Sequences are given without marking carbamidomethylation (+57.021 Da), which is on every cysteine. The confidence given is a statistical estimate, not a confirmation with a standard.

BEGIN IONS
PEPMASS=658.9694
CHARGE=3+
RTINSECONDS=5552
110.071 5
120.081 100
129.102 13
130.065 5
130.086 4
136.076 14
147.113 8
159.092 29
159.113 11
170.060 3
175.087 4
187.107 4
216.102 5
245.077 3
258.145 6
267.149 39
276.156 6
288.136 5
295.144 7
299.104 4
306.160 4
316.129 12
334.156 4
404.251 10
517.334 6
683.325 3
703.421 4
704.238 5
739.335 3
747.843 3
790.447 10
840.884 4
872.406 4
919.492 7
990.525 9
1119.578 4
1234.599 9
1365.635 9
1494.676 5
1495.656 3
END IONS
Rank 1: FFWEMDEAESWIKEK (99%)
Modified residues: none
Chemical formula: C93H127N19O27S
Calculated monoisotopic mass: 1973.8870 Da
Share of listed intensity explained: 83%
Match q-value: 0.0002
Source protein: Spectrin beta chain, erythrocytic (SPTB, P11277)
Location: 642-656
Order not shown by the fragments: none
Labelled peaks:
120.081  imm(F)
129.102  y1-H2O
130.086  y1-NH3
147.113  y1
159.092  imm(W)
245.077  int(DE)
258.145  y2-H2O
267.149  a2
276.156  y2
288.136  int(WE-CO)
295.144  b2
306.160  int(FW-CO)
316.129  int(WE)
334.156  int(FW)
404.251  y3
517.334  y4
683.325  y11^2+
703.421  y5
739.335  y12-NH3^2+
747.843  y12^2+
790.447  y6
840.884  y13^2+
919.492  y7
990.525  y8
1119.578  y9
1234.599  y10
1365.635  y11
1494.676  y12

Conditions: The biological source of the sample is Homo sapiens. Sample conditions: material: hemodialysis membrane eluate; clinical group: end stage renal disease; treatment: hemodialysis; extract: chaotropic buffer elution; time: day 5; method: Orbitrap Exploris 480 with FAIMS. Digestion: trypsin. The fragmentation method was HCD.